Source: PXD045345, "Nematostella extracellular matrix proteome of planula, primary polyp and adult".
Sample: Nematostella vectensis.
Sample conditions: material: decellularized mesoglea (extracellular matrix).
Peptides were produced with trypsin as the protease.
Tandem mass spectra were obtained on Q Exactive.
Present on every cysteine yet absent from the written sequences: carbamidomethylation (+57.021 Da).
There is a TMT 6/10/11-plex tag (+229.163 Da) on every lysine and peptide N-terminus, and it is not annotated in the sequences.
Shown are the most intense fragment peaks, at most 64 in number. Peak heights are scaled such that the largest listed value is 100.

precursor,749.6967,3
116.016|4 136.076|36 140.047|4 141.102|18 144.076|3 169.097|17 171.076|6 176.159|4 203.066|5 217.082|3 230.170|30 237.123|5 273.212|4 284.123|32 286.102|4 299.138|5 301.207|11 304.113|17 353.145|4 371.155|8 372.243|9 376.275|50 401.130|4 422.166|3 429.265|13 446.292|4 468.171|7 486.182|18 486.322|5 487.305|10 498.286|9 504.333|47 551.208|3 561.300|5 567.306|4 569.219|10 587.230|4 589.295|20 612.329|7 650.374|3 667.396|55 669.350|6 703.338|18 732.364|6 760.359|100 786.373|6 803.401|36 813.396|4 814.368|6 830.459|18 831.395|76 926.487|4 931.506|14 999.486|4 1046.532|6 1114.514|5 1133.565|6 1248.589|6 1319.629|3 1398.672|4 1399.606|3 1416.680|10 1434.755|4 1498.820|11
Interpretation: AAGCNGAPADSDTYYQK - 99%
Error: +0.1 ppm; Intensity explained: 86%; Bond coverage: 16 of 16; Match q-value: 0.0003; Protein: Tetraspanin (NEMVEDRAFT_v1g233307, A7SK24); Location: 181-197; Organism: Nematostella vectensis; Neutral mass: 2246.068 Da; Stretches of unproven order: none
Peak assignments: 376.275: y1, 504.333: y2, 667.396: y3, 830.459: y4, 931.506: y5, 1046.532: y6, 1133.565: y7, 1248.589: y8, 1319.629: y9, 1416.680: y10, 301.207: b1, 372.243: b2, 429.265: b3, 589.295: b4, 703.338: b5, 760.359: b6, 831.395: b7, 999.486: b9, 1114.514: b10, 486.322: y2-H2O, 487.305: y2-NH3, 650.374: y3-NH3, 1398.672: y10-H2O, 814.368: b7-NH3, 1399.606: b13-H2O, 273.212: a1, 561.300: a4, 732.364: a6, 803.401: a7, 141.102: int. AP-CO, 169.097: int. AP, 203.066: int. DS, 217.082: int. DT, 284.123: int. PAD, 286.102: int. SDT-H2O, 304.113: int. SDT, 371.155: int. PADS, 486.182: int. PADSD, 587.230: int. PADSDT, 136.076: imm. Y, 230.170: whole tag